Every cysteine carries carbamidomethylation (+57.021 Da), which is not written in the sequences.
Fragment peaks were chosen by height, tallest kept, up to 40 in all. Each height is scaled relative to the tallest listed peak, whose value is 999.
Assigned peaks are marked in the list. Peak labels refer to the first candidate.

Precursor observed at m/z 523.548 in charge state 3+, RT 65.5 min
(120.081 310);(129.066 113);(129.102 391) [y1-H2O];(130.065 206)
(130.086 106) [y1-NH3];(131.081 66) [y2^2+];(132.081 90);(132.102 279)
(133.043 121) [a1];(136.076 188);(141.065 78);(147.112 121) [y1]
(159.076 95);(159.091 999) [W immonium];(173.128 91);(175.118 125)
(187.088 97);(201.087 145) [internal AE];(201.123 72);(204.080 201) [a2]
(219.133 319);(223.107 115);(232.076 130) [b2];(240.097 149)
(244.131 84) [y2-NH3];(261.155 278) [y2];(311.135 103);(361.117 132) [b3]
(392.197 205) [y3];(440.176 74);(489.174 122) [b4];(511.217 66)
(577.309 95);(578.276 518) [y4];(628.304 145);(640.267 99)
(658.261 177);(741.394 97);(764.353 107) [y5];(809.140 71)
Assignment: CAEQDGSGWWMNK (confidence 99%)
Mods: only the fixed ones
Chemical formula: C66H93N19O22S2
Intensity explained: 53%
Cleavages seen: 8 of 12
Species: Homo sapiens
Peptide ends: one end was not made by the enzyme
Order taken from the database: C1-A2, D5-G8

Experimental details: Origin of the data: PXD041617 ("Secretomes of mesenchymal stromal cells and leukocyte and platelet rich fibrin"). Origin (species): Homo sapiens. Conditions of this sample: material: L-PRF conditioned medium; extract: conditioned medium, 3 kDa ultrafiltration. The digesting enzyme was trypsin. Instrument = LTQ Orbitrap Elite; fragmentation = HCD.